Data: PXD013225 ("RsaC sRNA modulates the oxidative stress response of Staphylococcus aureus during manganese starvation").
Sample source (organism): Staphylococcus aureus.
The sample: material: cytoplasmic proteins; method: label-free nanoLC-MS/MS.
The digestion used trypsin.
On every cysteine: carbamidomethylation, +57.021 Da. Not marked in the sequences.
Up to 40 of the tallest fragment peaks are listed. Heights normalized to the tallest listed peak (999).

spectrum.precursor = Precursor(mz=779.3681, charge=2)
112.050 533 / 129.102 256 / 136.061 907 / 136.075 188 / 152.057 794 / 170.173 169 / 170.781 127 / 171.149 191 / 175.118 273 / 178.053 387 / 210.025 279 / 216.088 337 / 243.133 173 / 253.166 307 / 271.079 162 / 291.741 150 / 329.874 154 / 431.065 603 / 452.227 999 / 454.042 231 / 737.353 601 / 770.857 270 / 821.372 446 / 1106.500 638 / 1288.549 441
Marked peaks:
175.118  y1 +R
452.227  y3 +YN
737.353  y6 +AVD
1288.549  y11
821.372  b7
1106.500  b10 +AVD
253.166  b2-NH3
770.857  precursor-NH3(2+)
136.075  Y immonium
Best hit: LRSGYEDAVDYNR 90%
Calculated monoisotopic mass: 1556.7219 Da
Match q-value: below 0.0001